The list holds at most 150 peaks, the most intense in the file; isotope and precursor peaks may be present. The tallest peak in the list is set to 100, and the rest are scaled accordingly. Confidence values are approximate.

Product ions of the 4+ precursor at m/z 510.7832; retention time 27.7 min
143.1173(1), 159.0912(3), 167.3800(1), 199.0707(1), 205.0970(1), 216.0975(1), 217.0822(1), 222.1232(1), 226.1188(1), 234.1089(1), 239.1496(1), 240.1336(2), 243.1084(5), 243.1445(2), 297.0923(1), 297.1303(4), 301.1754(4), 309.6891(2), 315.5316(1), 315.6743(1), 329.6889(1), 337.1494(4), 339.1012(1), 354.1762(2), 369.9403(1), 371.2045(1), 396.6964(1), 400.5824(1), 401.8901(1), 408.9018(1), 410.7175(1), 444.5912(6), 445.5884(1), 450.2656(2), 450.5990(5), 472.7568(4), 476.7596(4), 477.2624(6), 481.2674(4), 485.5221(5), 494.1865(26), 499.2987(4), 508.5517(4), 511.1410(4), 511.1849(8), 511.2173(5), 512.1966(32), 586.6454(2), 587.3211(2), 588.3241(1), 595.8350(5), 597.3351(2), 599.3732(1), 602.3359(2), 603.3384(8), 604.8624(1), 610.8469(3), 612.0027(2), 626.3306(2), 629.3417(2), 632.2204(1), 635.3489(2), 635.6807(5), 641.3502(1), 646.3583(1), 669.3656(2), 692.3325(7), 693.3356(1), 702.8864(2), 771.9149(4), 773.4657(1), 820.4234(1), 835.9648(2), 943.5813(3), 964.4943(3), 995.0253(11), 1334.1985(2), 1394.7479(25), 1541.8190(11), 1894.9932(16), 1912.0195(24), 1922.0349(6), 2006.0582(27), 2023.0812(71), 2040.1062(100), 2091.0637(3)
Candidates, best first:
#1 KNQKFGFGGKKKGSKWNT: 99%
Modified residues: none
Elemental formula: C93H146N28O24
Calculated mass: 2039.1065 Da
Intensity explained: 42%
Backbone bonds with an ion: 11 of 17
Species: Homo sapiens
Precursor neutral mass: 2039.104 Da
Order not shown by the fragments: G13-W16, N17-T18
Marked peaks: 2040.1062 (parent), 1394.7479 (y13), 1912.0195 (y17), 1894.9932 (y17-NH3), 1541.8190 (y14), 692.3325 (y6), 595.8350 (y11++), 499.2987 (b4), 159.0912 (immonium W), 964.4943 (b9), 610.8469 (b11++), 669.3656 (y12++), 629.3417 (b5-NH3), 587.3211 (y11-NH3++), 354.1762 (b3-NH3), 243.1445 (b2), 602.3359 (b11-NH3++), 450.2656 (b12+++), 820.4234 (y7), 646.3583 (b5), 410.7175 (y7++), 217.0822 (y2-NH3), 371.2045 (b3), 216.0975 (y2-H2O), 234.1089 (y2), 226.1188 (b2-NH3), 693.3356 (y6 isotope)

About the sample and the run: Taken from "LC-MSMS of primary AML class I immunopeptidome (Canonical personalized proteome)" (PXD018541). organism=Homo sapiens. Conditions of this sample: material: leukemic blasts; clinical group: acute myeloid leukemia; extract: MHC class I peptides. Enzyme: none (no digestion step). Measurements were performed with Q Exactive HF as the instrument.